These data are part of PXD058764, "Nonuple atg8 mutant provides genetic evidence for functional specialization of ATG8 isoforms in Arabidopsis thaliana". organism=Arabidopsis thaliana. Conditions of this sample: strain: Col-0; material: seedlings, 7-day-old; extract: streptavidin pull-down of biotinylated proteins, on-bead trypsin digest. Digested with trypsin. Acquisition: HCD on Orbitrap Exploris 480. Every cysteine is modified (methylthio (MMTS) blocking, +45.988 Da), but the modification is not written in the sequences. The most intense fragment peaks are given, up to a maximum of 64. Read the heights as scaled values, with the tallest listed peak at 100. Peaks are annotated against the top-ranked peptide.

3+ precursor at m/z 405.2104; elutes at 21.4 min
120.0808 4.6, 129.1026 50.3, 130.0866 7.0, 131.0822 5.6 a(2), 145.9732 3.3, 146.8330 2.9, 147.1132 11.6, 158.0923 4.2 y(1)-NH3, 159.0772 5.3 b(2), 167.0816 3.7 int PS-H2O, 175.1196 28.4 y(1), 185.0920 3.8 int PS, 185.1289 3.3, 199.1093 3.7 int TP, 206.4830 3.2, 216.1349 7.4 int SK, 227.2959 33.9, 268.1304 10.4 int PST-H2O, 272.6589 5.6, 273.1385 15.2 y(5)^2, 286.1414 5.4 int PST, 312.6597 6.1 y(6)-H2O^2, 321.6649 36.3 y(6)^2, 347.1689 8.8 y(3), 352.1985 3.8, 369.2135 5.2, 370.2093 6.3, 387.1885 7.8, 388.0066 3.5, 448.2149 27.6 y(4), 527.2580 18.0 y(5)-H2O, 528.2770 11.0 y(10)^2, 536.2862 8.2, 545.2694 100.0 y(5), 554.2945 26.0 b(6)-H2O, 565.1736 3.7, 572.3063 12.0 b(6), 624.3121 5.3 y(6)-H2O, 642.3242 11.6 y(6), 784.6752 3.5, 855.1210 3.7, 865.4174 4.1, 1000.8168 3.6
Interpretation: ASKPSTPPTGDR
Chance of being right: 99%
PTMs: none | Error: -0.4 ppm | Backbone bonds with an ion: 6 of 11 | Residues whose order the peaks leave open: A1-S2, K3-T6, G10-D11